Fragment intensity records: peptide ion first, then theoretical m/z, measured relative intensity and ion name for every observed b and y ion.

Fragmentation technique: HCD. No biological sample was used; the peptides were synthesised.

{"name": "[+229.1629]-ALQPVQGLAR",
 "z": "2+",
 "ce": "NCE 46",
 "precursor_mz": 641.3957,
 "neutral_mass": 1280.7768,
 "mz_array": [175.119, 246.156, 301.207, 359.240, 414.291, 416.262, 542.350, 544.320, 639.403, 643.389, 738.471, 740.441, 866.530, 868.500, 923.551, 981.584],
 "intensity_array": [49.0, 7.0, 79.0, 3.0, 57.0, 10.0, 100.0, 7.0, 5.0, 3.0, 9.0, 25.0, 4.0, 5.0, 5.0, 6.0],
 "ann": ["y(1)", "y(2)", "b(1)", "y(3)", "b(2)", "y(4)", "b(3)", "y(5)", "b(4)", "y(6)", "b(5)", "y(7)", "b(6)", "y(8)", "b(7)", "y(9)"]}

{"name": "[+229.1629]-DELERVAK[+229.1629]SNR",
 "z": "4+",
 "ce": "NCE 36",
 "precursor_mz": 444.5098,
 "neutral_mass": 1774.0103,
 "mz_array": [175.119, 289.162, 301.857, 345.197, 353.891, 367.230, 376.194, 396.905, 402.748, 434.600, 436.737, 452.282, 467.282, 474.240, 477.614, 486.272, 496.293, 534.307, 587.324, 716.366],
 "intensity_array": [48.0, 4.0, 2.0, 55.0, 32.0, 14.0, 10.0, 5.0, 63.0, 63.0, 24.0, 76.0, 19.0, 100.0, 66.0, 4.0, 16.0, 82.0, 48.0, 20.0],
 "ann": ["y(1)", "y(2)", "y(6)^3", "b(1)", "y(7)^3", "y(4)^2", "y(3)", "y(8)^3", "y(5)^2", "y(9)^3", "b(5)^2", "y(6)^2", "b(8)^3", "b(2)", "y(10)^3", "b(6)^2", "b(9)^3", "b(10)^3", "b(3)", "b(4)"]}

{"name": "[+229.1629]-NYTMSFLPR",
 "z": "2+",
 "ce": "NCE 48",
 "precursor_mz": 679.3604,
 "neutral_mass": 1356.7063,
 "mz_array": [175.119, 272.172, 344.213, 385.256, 507.276, 532.324, 608.324, 619.356, 739.365, 750.397, 826.397, 851.444, 973.465],
 "intensity_array": [64.2, 76.6, 96.3, 11.1, 64.2, 11.1, 100.0, 4.9, 74.1, 11.1, 62.9, 8.6, 7.4],
 "ann": ["y(1)", "y(2)", "b(1)", "y(3)", "b(2)", "y(4)", "b(3)", "y(5)", "b(4)", "y(6)", "b(5)", "y(7)", "b(6)"]}